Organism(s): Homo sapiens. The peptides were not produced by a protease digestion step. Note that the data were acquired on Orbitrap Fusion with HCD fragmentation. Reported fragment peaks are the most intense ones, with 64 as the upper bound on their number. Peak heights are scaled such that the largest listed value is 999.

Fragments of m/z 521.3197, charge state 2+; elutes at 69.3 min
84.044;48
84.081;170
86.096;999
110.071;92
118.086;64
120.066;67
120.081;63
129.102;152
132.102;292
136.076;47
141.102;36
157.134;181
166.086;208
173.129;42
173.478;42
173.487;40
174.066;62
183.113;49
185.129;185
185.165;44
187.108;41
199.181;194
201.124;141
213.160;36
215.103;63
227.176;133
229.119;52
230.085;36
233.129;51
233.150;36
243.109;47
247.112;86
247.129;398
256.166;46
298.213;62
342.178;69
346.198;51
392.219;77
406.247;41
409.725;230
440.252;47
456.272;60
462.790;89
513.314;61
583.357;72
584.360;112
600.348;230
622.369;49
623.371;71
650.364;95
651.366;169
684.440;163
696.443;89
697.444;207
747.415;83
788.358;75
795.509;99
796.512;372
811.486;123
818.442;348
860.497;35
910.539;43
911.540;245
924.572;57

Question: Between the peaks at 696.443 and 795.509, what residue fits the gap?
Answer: Taking the difference yields 99.066, in agreement with valine (V), residue mass 99.068.

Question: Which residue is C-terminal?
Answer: Leucine or isoleucine, written L/I.

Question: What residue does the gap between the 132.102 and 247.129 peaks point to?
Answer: The gap is 115.027, which matches aspartate (D), residue mass 115.027.

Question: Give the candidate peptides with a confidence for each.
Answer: KLNQVLVDI (99%)

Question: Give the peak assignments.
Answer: {"132.102": "y1", "247.129": "y2", "346.198": "y3", "583.357": "b5", "696.443": "b6", "795.509": "b7", "910.539": "b8", "229.119": "y2-H2O", "342.178": "NQV internal", "84.044": "Q-NH3 immonium", "84.081": "K-NH3 immonium", "86.096": "L/I immonium"}

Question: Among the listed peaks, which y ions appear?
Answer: y1, y2 and y3.

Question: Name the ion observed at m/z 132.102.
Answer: m/z 132.102 is identified as y1, representing the last residue (I), charge 1+.